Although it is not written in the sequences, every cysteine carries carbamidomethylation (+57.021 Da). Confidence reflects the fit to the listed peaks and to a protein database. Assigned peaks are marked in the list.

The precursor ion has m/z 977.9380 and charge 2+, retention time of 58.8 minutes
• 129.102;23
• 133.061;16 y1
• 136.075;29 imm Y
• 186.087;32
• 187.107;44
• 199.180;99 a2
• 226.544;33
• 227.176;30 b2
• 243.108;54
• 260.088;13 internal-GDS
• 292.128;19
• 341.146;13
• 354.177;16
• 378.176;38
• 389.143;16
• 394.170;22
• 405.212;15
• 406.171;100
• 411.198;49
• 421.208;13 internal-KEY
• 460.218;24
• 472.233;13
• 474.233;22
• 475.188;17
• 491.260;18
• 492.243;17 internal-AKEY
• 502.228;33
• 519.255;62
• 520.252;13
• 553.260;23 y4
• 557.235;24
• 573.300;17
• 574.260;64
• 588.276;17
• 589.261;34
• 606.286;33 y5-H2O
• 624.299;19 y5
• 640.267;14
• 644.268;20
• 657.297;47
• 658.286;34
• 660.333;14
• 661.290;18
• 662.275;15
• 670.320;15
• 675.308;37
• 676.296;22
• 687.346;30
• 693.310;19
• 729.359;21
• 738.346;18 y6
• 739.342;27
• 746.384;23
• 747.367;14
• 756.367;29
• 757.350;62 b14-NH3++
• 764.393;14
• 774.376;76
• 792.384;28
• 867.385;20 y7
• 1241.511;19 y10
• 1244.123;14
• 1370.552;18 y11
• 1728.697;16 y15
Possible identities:
* IIGDSVEDCVENAKEYN - confident, 99%
Theoretical neutral mass: 1953.8626 Da | Error: -0.6 ppm | Matched intensity: 25% | Backbone bonds with an ion: 8 of 16 | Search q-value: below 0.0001 | From protein: Uncharacterized protein (Ferpe_0593, H9UB30) | Species: Fervidobacterium pennivorans | Measured neutral mass: 1953.861 Da | Termini: one end was not made by the enzyme | Residues whose order the peaks leave open: G3-V6, D8-V10, K14-Y16

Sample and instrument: The sample analysed here came from Fervidobacterium pennivorans DSM 9078. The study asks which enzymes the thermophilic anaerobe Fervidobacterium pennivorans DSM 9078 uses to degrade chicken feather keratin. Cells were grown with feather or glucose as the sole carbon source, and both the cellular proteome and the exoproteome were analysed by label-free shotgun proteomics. Sample details: strain: DSM 9078; genome: CP003260. Protease for the digest: trypsin. The peptides were measured on Orbitrap Exploris 480.